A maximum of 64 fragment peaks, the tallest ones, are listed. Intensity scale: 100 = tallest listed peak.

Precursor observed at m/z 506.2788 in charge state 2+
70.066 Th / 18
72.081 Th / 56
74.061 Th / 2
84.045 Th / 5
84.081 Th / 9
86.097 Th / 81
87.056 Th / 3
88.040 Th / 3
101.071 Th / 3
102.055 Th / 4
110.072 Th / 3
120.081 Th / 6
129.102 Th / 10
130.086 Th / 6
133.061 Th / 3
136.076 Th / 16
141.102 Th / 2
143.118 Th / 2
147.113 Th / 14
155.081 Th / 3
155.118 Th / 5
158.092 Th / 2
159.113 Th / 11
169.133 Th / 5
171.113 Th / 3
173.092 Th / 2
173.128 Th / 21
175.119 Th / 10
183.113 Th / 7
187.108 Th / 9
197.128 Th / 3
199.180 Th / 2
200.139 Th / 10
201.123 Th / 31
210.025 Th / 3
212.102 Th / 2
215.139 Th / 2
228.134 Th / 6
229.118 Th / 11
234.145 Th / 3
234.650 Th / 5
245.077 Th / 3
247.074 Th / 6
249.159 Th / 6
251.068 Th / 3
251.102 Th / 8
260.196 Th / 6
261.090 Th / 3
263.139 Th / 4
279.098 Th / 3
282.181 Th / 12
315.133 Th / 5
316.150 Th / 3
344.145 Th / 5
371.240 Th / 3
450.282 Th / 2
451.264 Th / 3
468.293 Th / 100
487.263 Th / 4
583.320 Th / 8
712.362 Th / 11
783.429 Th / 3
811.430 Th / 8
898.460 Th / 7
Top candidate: LSVEDPPVR
Confidence: 0.99
Alternatives: n/a
Calculated monoisotopic mass: 1010.5397 Da
Precursor error: +3.3 ppm
Backbone bonds with an ion: 7 of 8
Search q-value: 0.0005
Neutral mass: 1010.543 Da
Termini: one end was not made by the enzyme
Ions assigned: 70.066 immonium P, 72.081 immonium V, 84.045 immonium E-H2O, 86.097 immonium L/I, 88.040 immonium D, 102.055 immonium E, 158.092 y1-NH3, 159.113 internal SV-CO, 169.133 internal PV-CO, 173.128 a2, 175.119 y1, 183.113 b2-H2O, 187.108 internal SV, 197.128 internal PV, 201.123 b2, 229.118 internal VE, 234.650 y4 2+, 245.077 internal ED, 282.181 b3-H2O, 316.150 internal SVE, 344.145 internal VED, 371.240 y3, 450.282 y4-H2O, 451.264 y4-NH3, 468.293 y4, 583.320 y5, 712.362 y6, 811.430 y7, 898.460 y8

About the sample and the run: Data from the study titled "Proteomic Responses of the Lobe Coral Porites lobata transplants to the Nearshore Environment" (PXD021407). Species sampled: Porites lobata. For digestion, trypsin was used. Acquisition details: instrument Q Exactive, fragmentation HCD.